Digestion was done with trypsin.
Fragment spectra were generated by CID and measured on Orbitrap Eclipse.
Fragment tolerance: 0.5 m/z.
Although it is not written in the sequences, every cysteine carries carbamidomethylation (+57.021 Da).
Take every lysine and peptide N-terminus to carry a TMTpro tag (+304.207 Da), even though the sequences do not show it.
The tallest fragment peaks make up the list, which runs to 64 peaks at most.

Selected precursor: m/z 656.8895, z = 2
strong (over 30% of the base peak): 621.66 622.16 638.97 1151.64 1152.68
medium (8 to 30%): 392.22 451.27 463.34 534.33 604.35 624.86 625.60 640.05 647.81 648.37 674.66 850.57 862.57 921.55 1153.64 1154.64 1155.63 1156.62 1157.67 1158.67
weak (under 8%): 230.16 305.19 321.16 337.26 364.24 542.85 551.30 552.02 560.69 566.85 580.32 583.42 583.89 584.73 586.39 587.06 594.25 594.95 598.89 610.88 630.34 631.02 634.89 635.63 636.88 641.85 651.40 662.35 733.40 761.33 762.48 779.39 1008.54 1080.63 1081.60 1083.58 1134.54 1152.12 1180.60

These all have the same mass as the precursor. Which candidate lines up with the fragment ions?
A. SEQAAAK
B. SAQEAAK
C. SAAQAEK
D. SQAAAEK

Option C: SAAQAEK. b and y ions matched: 4 for A, 6 for B, 12 for C and 8 for D.

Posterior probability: 99%
Peaks accounted for: y1 +K at 451.27; y2 +E at 580.32; y3 +A at 651.40; y4 +Q at 779.39; y5 +A at 850.57; y6 +A at 921.55; b1 +S at 392.22; b2 +A at 463.34; b3 +A at 534.33; b4 +Q at 662.35; b5 +A at 733.40; b6 +E at 862.57; y4-18 at 761.33; y4-17 at 762.48; a1 at 364.24; parent-18^2 at 647.81